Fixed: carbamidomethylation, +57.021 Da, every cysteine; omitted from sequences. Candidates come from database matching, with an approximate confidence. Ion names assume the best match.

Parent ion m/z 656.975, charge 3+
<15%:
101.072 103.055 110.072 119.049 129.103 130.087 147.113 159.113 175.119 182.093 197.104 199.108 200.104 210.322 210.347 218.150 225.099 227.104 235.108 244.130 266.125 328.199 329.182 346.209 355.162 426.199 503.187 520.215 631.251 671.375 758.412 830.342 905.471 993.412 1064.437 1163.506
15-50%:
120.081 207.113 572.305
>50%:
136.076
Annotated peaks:
ion	m/z
Q immonium	101.072
H immonium	110.072
F immonium	120.081
y1-18	129.103
y1-17	130.087
Y immonium	136.076
y1	147.113
int SH-28	197.104
int PE-28	199.108
int QA	200.104
a2	207.113
y2	218.150
int SH	225.099
int PE	227.104
b2	235.108
int HQ	266.125
y3-18	328.199
y3-17	329.182
y3	346.209
int PEQ	355.162
int PEQA	426.199
int YDSH	503.187
y5	572.305
y6	671.375
y7	758.412
y8	905.471
b8	993.412
b9	1064.437
Top hit: AYYDSHQQAFSVPEQAK
Probability: 99%
Modified residues: none; Chemical formula: C88H125N23O29; Bonds covered: 9 of 16; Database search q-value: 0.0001; Taxon: Cupriavidus necator; Neutral mass: 1967.903 Da; Stretches of unproven order: A1-Y2, Y3-Q8, P13-E14

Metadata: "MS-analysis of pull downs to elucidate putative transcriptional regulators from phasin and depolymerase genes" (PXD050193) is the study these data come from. Derived from Cupriavidus necator H16. Conditions of this sample: strain: Re2058/pCB113 (derived from H16); material: promoter pull-down eluate from crude protein extract; medium: mineral salts medium with canola oil and urea; treatment: promoter DNA pull-down. Enzyme: trypsin. What were the spectra measured on? Q Exactive HF. Where isotope peaks gave a fragment's charge, it was converted to its singly charged m/z.